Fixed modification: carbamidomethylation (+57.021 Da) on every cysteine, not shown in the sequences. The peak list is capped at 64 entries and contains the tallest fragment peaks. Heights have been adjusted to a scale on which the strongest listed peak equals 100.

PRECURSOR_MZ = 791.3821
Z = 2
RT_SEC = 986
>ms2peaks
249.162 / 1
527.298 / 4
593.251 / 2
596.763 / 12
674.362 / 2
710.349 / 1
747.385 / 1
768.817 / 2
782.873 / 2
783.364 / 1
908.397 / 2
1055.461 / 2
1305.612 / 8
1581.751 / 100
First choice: YIIHFDSISSEDR - 0.90
Modified residues: none | Elemental formula: C70H104N18O24 | Mass error: +1.6 ppm | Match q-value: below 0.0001 | Organism: Saccharomyces cerevisiae | Precursor neutral mass: 1580.750 Da | Order not shown by the fragments: Y1-I2, D6-I8, S9-R13
Peak annotations: y5 = 593.251, y8 = 908.397, y9 = 1055.461, y10++ = 596.763, y11 = 1305.612, b4 = 527.298, b5 = 674.362, a2 = 249.162, p-NH3++ = 782.873, p = 1581.751

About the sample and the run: The sample was prepared from Saccharomyces cerevisiae. Sample conditions: strain: BY4741; material: isolated vacuoles; genotype: vps35 deletion; time: stationary phase. The sample was digested using trypsin. Data acquired on timsTOF Pro.